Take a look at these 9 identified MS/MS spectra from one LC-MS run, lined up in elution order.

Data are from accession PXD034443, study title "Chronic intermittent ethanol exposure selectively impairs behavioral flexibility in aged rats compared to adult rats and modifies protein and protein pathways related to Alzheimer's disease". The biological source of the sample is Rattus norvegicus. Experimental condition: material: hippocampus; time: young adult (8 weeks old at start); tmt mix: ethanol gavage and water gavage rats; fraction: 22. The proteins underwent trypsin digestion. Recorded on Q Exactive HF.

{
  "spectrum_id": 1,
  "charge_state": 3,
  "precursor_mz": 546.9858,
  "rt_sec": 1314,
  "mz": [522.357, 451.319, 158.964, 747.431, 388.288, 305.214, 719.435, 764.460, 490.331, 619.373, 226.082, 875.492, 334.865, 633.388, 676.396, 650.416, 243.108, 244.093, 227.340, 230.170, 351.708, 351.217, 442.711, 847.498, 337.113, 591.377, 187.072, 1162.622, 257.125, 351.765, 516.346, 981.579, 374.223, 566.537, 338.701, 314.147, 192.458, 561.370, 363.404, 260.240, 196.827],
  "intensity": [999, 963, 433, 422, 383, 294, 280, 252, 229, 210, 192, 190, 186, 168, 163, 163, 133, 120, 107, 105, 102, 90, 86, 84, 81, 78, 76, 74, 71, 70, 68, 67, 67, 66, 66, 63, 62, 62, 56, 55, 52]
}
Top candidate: K[TMTpro]GEGAQNQAK[TMTpro]
Confidence: 98%
Competing matches: n/a
PTMs: a TMTpro tag on K1 and a TMTpro tag on K10 | Monoisotopic mass: 1637.9346 Da | Error: +0.6 ppm | Intensity explained: 71% | From protein: Ribosome-binding protein 1 (Rrbp1, F1M853)
Fragment assignments: {"187.072": "int. GE", "226.082": "int. GEG-H2O", "243.108": "int. QN", "244.093": "int. GEG", "257.125": "int. GAQ", "305.214": "whole tag", "314.147": "int. AQN", "338.701": "b4 2+", "374.223": "b5 2+", "451.319": "y1", "490.331": "b2", "522.357": "y2", "591.377": "a3", "619.373": "b3", "633.388": "y3-NH3", "650.416": "y3", "676.396": "b4", "719.435": "a5", "747.431": "b5", "764.460": "y4", "847.498": "a6", "875.492": "b6"}

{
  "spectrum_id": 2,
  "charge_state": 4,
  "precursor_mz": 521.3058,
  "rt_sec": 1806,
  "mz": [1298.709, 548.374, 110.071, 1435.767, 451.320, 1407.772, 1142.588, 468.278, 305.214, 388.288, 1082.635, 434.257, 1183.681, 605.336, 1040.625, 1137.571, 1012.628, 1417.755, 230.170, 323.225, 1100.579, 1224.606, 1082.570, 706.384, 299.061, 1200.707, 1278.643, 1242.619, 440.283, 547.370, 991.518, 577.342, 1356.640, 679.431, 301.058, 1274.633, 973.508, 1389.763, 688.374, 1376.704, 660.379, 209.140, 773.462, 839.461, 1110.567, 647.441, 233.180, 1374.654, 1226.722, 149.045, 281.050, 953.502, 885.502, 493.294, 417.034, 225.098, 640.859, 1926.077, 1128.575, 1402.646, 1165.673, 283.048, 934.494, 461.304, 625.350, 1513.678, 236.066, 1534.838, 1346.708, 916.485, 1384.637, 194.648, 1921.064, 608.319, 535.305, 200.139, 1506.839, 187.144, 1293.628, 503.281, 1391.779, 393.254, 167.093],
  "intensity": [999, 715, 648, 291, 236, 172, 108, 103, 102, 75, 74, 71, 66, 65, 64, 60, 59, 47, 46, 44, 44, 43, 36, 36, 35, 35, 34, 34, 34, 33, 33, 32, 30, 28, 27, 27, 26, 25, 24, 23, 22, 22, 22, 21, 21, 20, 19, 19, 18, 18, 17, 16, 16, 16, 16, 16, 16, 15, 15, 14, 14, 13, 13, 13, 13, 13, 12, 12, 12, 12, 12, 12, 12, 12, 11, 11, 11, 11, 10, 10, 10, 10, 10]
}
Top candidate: [TMTpro]-ETDK[TMTpro]TN[Deamidated]HVPK[TMTpro]
Confidence: 98%
Competing matches: n/a
PTMs: a TMTpro tag on the N-terminus, a TMTpro tag on K4, deamidation on N6 and a TMTpro tag on K10 | Monoisotopic mass: 2081.1939 Da | Error: +0.1 ppm | Intensity explained: 66%
Fragment assignments: {"110.071": "immonium H", "305.214": "whole tag", "434.257": "b1", "451.320": "y1", "535.305": "b2", "548.374": "y2", "647.441": "y3", "1082.635": "b4", "1165.673": "b5-H2O", "1183.681": "b5", "1298.709": "b6", "1407.772": "a7", "1417.755": "b7-H2O", "1435.767": "b7", "1506.839": "a8", "1534.838": "b8"}

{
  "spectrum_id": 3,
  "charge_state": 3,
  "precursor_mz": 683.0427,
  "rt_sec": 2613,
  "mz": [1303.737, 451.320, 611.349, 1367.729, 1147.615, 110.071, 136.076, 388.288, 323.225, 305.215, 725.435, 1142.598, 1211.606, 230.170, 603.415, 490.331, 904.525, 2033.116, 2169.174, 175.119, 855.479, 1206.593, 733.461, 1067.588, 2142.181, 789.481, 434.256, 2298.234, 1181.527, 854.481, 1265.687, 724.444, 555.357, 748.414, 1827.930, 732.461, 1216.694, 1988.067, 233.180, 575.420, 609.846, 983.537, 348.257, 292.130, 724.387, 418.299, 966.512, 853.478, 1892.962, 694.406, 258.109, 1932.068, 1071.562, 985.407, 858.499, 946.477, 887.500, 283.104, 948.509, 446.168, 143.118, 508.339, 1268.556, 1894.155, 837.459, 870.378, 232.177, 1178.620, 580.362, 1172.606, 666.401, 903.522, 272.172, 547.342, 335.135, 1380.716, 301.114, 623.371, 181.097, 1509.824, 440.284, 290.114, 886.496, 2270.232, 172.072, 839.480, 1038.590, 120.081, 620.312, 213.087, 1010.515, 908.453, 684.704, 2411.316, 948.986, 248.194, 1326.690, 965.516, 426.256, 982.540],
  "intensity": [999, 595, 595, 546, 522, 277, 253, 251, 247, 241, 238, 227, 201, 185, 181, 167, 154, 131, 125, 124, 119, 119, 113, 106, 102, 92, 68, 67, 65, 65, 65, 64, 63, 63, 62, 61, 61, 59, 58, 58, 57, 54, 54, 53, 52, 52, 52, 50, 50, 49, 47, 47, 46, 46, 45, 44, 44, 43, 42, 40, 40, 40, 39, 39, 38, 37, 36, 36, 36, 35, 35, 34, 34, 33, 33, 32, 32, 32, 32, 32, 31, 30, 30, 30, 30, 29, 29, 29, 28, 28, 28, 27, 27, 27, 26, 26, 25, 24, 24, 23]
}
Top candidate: K[TMTpro]GIEGNYQELC[Carbamidomethyl]K[TMTpro]
Confidence: 98%
Competing matches: n/a
PTMs: a TMTpro tag on K1, carbamidomethylation on C11 and a TMTpro tag on K12 | Monoisotopic mass: 2046.1065 Da | Error: -0.1 ppm | Intensity explained: 25% | From protein: Long-chain-fatty-acid--CoA ligase 6 (Acsl6, P33124)
Fragment assignments: {"136.076": "immonium Y", "283.104": "int. EGN-H2O", "301.114": "int. EGN", "305.215": "whole tag", "335.135": "int. GNY", "451.320": "y1", "490.331": "b2", "575.420": "a3", "603.415": "b3", "611.349": "y2", "732.461": "b4", "789.481": "b5", "853.478": "y4", "886.496": "b6-NH3", "903.522": "b6"}

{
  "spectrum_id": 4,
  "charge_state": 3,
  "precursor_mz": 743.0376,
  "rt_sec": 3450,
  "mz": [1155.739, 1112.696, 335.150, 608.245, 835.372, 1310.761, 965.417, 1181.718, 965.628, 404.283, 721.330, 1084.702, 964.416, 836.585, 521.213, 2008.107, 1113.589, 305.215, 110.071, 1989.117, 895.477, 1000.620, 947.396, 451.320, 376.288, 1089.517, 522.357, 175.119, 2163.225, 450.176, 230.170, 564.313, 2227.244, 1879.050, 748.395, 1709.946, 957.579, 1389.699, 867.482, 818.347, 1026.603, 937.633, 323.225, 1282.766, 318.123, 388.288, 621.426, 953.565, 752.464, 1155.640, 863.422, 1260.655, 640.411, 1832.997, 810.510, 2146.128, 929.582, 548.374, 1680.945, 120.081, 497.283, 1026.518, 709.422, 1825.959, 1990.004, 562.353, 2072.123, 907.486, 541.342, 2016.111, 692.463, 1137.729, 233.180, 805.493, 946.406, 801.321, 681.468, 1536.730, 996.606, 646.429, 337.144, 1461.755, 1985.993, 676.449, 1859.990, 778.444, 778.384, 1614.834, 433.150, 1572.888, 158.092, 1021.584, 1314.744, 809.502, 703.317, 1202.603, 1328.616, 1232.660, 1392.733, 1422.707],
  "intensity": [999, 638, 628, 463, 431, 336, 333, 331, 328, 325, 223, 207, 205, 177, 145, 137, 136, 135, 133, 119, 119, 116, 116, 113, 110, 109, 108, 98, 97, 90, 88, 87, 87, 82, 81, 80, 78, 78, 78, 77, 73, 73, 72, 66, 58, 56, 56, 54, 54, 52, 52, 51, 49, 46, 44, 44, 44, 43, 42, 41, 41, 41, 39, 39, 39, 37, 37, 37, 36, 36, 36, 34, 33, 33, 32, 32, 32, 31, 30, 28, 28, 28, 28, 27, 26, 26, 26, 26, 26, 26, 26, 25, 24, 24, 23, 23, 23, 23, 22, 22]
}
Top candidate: [TMTpro]-VK[TMTpro]EFC[Trioxidation]ENLSADC[Carbamidomethyl]R
Confidence: 90%
Competing matches: n/a
PTMs: a TMTpro tag on the N-terminus, a TMTpro tag on K2, trioxidation on C5 and carbamidomethylation on C12 | Monoisotopic mass: 2226.0906 Da | Error: +0.2 ppm | Intensity explained: 45% | From protein: Protein phosphatase 2 scaffold subunit A alpha (Ppp2r1a, A0ABK0M661)
Fragment assignments: {"120.081": "immonium F", "158.092": "y1-NH3", "175.119": "y1", "305.215": "whole tag", "318.123": "y2-NH3", "335.150": "y2", "376.288": "a1", "404.283": "b1", "433.150": "y3-NH3", "450.176": "y3", "521.213": "y4", "562.353": "int. K[TMTpro]E", "608.245": "y5", "703.317": "y6-H2O", "709.422": "int. K[TMTpro]EF", "721.330": "y6", "818.347": "y7-NH3", "835.372": "y7", "836.585": "b2", "937.633": "a3", "946.406": "y8-H2O", "947.396": "y8-NH3", "964.416": "y8", "965.628": "b3", "1084.702": "a4", "1112.696": "b4", "1392.733": "b6"}

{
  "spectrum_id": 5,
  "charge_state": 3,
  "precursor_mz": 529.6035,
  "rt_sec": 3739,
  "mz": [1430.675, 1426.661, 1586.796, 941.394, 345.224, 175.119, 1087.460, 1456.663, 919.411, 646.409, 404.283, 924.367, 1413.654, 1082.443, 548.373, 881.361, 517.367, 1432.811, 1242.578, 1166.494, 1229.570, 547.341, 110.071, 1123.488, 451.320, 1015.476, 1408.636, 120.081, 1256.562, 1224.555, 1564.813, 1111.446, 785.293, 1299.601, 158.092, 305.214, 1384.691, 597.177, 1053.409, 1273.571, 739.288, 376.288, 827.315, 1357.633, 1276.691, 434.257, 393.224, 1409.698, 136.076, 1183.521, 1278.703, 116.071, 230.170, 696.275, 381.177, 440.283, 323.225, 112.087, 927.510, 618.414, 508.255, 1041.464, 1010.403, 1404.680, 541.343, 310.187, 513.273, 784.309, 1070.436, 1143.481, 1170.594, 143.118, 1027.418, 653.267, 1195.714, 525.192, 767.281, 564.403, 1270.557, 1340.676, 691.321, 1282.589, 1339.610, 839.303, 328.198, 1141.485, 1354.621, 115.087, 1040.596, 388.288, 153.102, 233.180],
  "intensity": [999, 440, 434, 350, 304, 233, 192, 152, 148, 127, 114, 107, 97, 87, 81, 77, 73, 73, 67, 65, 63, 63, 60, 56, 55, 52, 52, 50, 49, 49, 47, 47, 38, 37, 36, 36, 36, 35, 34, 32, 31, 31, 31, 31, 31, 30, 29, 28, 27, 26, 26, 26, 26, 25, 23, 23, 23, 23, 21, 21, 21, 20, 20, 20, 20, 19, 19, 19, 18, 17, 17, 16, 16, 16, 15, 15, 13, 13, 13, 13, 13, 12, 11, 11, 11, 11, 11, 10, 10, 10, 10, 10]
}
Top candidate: [TMTpro]-VIEPMAC[Carbamidomethyl]DGLR and a sodium ion in place of a proton (+21.982 Da), position not fixed by the fragments
Confidence: 90%
Competing matches: n/a
From protein: Plasma membrane calcium-transporting ATPase 2 (Atp2b2, P11506)
Fragment assignments: {"112.087": "immonium R-NH3", "158.092": "y1-NH3", "175.119": "y1", "305.214": "whole tag", "328.198": "y3-NH3", "345.224": "y3", "376.288": "a1", "404.283": "b1", "517.367": "b2", "691.321": "y6", "919.411": "y8", "1053.409": "y9-NH3", "1070.436": "y9", "1166.494": "y10-NH3", "1183.521": "y10", "1242.578": "b8", "1299.601": "b9", "1586.796": "precursor"}

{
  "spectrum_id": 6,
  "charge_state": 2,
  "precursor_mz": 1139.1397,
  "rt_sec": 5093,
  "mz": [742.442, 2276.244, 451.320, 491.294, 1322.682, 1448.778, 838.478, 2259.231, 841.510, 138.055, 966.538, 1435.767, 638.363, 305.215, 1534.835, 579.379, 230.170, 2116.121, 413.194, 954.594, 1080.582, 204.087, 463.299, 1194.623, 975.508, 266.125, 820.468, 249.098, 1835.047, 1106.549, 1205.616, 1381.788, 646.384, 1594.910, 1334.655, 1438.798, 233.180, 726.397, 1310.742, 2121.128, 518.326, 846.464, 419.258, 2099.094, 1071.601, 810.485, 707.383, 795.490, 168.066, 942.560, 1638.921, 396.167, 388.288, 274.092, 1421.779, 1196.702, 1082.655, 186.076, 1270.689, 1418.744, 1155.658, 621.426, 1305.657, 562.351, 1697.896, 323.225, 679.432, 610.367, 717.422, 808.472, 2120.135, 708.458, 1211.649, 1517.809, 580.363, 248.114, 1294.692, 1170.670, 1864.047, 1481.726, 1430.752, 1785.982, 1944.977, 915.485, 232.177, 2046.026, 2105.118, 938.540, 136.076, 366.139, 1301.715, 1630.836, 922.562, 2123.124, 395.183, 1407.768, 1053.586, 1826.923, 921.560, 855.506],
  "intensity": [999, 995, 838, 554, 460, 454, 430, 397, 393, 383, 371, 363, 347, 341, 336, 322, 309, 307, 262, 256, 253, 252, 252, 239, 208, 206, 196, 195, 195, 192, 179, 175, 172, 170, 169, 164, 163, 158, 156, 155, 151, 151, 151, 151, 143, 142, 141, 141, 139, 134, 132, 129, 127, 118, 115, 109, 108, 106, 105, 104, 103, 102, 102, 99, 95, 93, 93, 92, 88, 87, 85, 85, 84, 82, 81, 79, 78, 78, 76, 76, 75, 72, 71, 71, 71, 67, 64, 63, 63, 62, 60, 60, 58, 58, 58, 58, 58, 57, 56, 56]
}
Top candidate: [TMTpro]-WFSIQNNQLVYQK[TMTpro] at M+1
Confidence: 99%
Competing matches: n/a
PTMs: a TMTpro tag on the N-terminus and a TMTpro tag on K13 | Monoisotopic mass: 2275.2610 Da | Intensity explained: 48% | From protein: Arf-GAP with coiled-coil, ANK repeat and PH domain-containing protein 2 (Acap2, Q5FVC7)
Fragment assignments: {"136.076": "immonium Y", "305.215": "whole tag", "451.320": "y1", "463.299": "a1", "491.294": "b1", "562.351": "y2-NH3", "579.379": "y2", "610.367": "a2", "638.363": "b2", "707.383": "b3-H2O", "742.442": "y3", "810.485": "a4", "820.468": "b4-H2O", "838.478": "b4", "841.510": "y4", "938.540": "a5", "954.594": "y5", "966.538": "b5", "1080.582": "b6", "1082.655": "y6", "1194.623": "b7", "1196.702": "y7", "1294.692": "a8", "1305.657": "b8-NH3", "1310.742": "y8", "1322.682": "b8", "1407.768": "a9", "1418.744": "b9-NH3", "1421.779": "y9-NH3", "1435.767": "b9", "1438.798": "y9", "1517.809": "b10-NH3", "1534.835": "b10", "1638.921": "y11", "1697.896": "b11", "1785.982": "y12"}

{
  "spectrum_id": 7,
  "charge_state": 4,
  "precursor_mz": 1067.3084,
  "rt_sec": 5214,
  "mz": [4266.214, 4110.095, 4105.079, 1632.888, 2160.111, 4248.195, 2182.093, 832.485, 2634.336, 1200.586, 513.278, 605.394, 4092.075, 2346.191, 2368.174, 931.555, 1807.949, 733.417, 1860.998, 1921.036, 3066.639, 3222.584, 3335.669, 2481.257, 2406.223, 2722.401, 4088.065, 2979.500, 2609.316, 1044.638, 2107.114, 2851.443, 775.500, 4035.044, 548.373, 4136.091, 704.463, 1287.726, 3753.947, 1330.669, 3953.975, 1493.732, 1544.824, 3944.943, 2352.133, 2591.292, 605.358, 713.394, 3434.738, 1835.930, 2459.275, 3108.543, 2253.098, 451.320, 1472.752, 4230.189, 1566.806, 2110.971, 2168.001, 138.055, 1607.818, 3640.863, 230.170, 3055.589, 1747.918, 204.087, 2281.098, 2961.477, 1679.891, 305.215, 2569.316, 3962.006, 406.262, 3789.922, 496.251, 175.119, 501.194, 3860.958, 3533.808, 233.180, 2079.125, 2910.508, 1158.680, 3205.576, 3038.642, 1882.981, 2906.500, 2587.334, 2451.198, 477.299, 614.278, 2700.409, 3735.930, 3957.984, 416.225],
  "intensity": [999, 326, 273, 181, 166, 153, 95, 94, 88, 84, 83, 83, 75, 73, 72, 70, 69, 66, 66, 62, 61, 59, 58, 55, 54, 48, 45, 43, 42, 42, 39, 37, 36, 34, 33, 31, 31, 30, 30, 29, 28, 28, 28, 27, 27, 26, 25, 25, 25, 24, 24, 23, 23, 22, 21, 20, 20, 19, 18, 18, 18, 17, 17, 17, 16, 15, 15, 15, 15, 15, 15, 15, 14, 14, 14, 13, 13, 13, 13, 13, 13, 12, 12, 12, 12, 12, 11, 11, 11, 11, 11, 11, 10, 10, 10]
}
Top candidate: [TMTpro]-TAGAQVVLNEQELQLWPSDLDK[TMTpro]PSSSESLPPGSR with a sodium ion in place of a proton (+21.982 Da) (unlocalised)
Confidence: 90%
Competing matches: n/a
From protein: 2',3'-cyclic-nucleotide 3'-phosphodiesterase (Cnp, P13233)
Fragment assignments: {"175.119": "y1", "305.215": "whole tag", "406.262": "b1", "416.225": "y4", "477.299": "b2", "496.251": "y5-NH3", "513.278": "y5", "605.358": "b4", "713.394": "y7", "733.417": "b5", "832.485": "b6", "931.555": "b7", "1044.638": "b8", "1158.680": "b9", "1200.586": "y12", "1287.726": "b10", "1566.806": "b12", "1632.888": "y13", "1679.891": "b13", "1747.918": "y14", "1807.949": "b14", "1860.998": "y15", "1921.036": "b15", "2079.125": "a16", "2107.114": "b16", "2160.111": "y18", "2346.191": "y19", "2406.223": "b19", "2459.275": "y20", "2569.316": "y21-H2O", "2587.334": "y21", "2634.336": "b21", "2700.409": "y22", "2851.443": "y23", "2961.477": "y24-H2O", "2979.500": "y24", "3038.642": "a22", "3066.639": "b22", "3108.543": "y25", "3205.576": "y26-NH3", "3222.584": "y26", "3335.669": "y27", "3434.738": "y28", "3533.808": "y29", "3640.863": "b28", "3735.930": "b29-H2O", "3753.947": "b29", "3789.922": "y32", "3860.958": "y33", "4092.075": "b33", "4266.214": "precursor"}

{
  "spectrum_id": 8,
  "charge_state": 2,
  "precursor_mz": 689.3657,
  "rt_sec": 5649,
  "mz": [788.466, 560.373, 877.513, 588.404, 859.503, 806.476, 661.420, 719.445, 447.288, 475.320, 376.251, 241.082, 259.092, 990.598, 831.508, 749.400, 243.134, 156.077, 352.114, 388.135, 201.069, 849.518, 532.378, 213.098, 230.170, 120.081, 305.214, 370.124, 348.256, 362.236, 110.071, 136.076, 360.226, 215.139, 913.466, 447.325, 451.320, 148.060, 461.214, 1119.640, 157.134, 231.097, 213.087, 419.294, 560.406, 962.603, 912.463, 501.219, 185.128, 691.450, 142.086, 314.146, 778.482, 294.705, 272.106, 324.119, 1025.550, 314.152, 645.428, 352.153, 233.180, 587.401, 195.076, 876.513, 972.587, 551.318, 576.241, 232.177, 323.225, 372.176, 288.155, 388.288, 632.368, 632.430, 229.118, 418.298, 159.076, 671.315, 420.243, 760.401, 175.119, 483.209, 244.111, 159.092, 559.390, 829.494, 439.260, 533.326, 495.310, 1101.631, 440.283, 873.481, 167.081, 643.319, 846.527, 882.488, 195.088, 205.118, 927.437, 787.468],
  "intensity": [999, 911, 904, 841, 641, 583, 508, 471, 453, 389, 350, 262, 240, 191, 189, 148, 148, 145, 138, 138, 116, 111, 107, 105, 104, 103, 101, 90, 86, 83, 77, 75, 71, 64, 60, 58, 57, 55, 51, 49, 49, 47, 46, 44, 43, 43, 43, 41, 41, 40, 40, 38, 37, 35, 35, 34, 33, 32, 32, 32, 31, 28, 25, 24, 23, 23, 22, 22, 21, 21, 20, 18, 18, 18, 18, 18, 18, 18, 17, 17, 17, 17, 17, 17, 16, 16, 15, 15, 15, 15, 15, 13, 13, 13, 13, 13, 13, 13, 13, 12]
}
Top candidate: [TMTpro]-GILMSALEE[Dehydrated]E
Confidence: 85%
Competing matches: n/a
PTMs: a TMTpro tag on the N-terminus and dehydration on E9 | Monoisotopic mass: 1376.7182 Da | Error: -1.0 ppm | Intensity explained: 58% | From protein: Phosphatidate cytidylyltransferase 2 (Cds2, Q91XU8)
Fragment assignments: {"148.060": "y1", "157.134": "int. AL-CO", "159.076": "int. SA", "185.128": "int. AL", "215.139": "int. LE-CO", "241.082": "y2-H2O", "243.134": "int. LE", "259.092": "y2", "305.214": "whole tag", "362.236": "b1", "370.124": "y3-H2O", "388.135": "y3", "447.325": "a2", "475.320": "b2", "483.209": "y4-H2O", "501.219": "y4", "560.406": "a3", "588.404": "b3", "691.450": "a4", "719.445": "b4", "778.482": "a5", "788.466": "b5-H2O", "806.476": "b5", "849.518": "a6", "859.503": "b6-H2O", "877.513": "b6", "962.603": "a7", "972.587": "b7-H2O", "990.598": "b7", "1101.631": "b8-H2O", "1119.640": "b8"}

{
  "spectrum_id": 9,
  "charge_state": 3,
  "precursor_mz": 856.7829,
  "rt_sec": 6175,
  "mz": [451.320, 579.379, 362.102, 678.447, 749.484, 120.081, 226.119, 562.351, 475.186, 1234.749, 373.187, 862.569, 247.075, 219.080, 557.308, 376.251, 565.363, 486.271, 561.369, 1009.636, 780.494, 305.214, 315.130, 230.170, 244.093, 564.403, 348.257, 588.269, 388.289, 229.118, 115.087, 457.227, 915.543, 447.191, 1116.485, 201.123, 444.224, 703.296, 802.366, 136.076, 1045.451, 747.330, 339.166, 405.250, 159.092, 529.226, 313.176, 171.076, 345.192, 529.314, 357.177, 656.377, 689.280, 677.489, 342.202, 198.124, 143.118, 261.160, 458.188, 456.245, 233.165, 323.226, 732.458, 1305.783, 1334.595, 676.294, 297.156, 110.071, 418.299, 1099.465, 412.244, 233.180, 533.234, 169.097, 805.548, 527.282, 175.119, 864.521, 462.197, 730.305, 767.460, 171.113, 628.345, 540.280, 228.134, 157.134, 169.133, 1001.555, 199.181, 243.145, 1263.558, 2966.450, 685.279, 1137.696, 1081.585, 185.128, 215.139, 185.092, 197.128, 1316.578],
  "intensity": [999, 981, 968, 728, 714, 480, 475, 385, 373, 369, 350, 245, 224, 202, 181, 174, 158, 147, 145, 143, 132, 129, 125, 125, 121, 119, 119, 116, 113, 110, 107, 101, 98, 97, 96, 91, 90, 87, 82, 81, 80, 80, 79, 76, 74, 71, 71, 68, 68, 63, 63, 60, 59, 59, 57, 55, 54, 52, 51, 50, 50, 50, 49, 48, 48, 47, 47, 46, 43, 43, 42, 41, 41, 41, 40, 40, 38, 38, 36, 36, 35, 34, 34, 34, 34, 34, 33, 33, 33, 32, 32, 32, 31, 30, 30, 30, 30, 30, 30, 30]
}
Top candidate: DMDLIDVNEAFAPQFLAVQK[TMTpro]
Confidence: 99%
Competing matches: n/a
PTMs: a TMTpro tag on K20 | Monoisotopic mass: 2567.3266 Da | Error: +0.1 ppm | Intensity explained: 77% | From protein: 3-ketoacyl-CoA thiolase, mitochondrial (Acaa2, P13437)
Fragment assignments: {"120.081": "immonium F", "143.118": "int. AV-CO", "157.134": "int. LA-CO", "169.097": "int. AP", "171.113": "int. AV", "185.128": "int. LA", "198.124": "int. PQ-CO", "201.123": "int. DL-CO", "219.080": "a2", "226.119": "int. PQ", "228.134": "int. VQ", "229.118": "int. DL", "233.165": "int. FL-CO", "244.093": "int. NE", "247.075": "b2", "261.160": "int. FL", "297.156": "int. APQ", "305.214": "whole tag", "315.130": "int. NEA", "342.202": "int. DLI", "362.102": "b3", "373.187": "int. PQF", "444.224": "int. FAPQ", "447.191": "a4", "451.320": "y1", "457.227": "int. DLID", "458.188": "int. DVNE", "462.197": "int. NEAF", "475.186": "b4", "486.271": "int. PQFL", "557.308": "int. PQFLA", "561.369": "y2-H2O", "562.351": "y2-NH3", "579.379": "y2", "588.269": "b5", "656.377": "int. PQFLAV", "678.447": "y3", "703.296": "b6", "732.458": "y4-NH3", "749.484": "y4", "802.366": "b7", "862.569": "y5", "1009.636": "y6", "1045.451": "b9", "1099.465": "b10-NH3", "1116.485": "b10", "1137.696": "y7", "1234.749": "y8", "1263.558": "b11", "1305.783": "y9", "1316.578": "b12-H2O", "1334.595": "b12"}